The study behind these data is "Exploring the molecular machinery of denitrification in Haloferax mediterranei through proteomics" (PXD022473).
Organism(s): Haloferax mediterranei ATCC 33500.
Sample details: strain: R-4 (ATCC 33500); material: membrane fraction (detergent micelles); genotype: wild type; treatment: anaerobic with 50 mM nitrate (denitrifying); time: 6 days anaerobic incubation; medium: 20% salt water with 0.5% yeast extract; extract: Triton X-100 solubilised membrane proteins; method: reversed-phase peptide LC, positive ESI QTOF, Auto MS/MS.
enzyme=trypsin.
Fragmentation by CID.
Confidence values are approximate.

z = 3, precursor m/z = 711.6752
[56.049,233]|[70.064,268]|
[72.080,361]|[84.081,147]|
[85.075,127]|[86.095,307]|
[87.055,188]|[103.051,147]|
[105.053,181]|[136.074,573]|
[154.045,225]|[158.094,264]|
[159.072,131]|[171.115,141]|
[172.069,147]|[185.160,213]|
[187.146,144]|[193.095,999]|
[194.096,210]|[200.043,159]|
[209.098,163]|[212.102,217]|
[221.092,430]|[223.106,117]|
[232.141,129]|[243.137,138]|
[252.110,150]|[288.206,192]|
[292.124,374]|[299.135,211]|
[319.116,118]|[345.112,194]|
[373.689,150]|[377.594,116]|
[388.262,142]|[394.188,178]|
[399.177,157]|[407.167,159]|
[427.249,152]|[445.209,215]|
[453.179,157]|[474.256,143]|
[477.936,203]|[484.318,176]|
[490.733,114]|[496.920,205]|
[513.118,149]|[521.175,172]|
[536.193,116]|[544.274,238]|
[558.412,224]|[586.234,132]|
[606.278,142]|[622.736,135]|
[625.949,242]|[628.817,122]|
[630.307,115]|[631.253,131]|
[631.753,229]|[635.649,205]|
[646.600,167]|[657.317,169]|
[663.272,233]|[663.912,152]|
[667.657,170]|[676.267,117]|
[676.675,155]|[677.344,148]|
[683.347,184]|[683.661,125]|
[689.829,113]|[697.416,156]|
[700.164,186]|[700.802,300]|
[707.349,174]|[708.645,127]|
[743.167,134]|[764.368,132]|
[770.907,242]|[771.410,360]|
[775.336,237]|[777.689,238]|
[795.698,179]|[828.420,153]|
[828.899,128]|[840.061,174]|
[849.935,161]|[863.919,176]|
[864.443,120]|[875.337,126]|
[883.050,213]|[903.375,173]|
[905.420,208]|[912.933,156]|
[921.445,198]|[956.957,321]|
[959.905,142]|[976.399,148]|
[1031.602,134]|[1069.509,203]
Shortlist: {"GYADADATLSVVDSHVDELR": "90%"}
Mods: none
Theoretical neutral mass: 2132.0022 Da
Precursor error: +0.7 ppm
Intensity explained: 27%
Bonds covered: 7 of 19
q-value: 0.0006
Observed mass: 2132.004 Da
Peak assignments: imm V (72.080) | imm L/I (86.095) | imm Y (136.074) | y1-NH3 (158.094) | a2 (193.095) | b2 (221.092) | y2 (288.206) | b3 (292.124) | y14++ (770.907) | y14++ iso1 (771.410) | y15++ (828.420) | y16++ (863.919) | y17-NH3++ (912.933) | y17++ (921.445) | y18++ (956.957) | y9 (1069.509)